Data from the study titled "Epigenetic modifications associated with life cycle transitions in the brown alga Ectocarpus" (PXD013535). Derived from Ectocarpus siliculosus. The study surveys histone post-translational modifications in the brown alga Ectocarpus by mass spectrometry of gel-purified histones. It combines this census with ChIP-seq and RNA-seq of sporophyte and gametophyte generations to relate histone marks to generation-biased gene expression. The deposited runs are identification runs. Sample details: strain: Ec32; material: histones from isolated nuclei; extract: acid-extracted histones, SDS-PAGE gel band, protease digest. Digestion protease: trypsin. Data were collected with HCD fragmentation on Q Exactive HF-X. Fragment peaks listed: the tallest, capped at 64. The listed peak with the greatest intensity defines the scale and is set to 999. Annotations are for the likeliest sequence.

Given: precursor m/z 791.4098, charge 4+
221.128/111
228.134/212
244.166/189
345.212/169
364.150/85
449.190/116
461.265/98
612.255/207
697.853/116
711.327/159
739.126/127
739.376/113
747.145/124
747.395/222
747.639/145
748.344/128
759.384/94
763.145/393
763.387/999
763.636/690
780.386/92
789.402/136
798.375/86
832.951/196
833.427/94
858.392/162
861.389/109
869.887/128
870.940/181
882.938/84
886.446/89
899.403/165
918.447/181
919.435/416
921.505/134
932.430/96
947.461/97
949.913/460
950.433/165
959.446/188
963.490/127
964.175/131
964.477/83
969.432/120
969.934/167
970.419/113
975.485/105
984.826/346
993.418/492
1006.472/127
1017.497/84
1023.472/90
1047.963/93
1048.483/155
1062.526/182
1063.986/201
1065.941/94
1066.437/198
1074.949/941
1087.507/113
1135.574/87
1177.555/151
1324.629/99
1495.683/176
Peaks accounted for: 345.212 -> y3, 747.395 -> y6-H2O, 882.938 -> y15^2+, 918.447 -> y16^2+, 921.505 -> y8, 984.826 -> y27^3+
Candidates, best first: {"IPPQAHLGDLDGLAKNEPM[Oxidation]IDGVKYEPTK": "60%"}
Observed mass: 3161.610 Da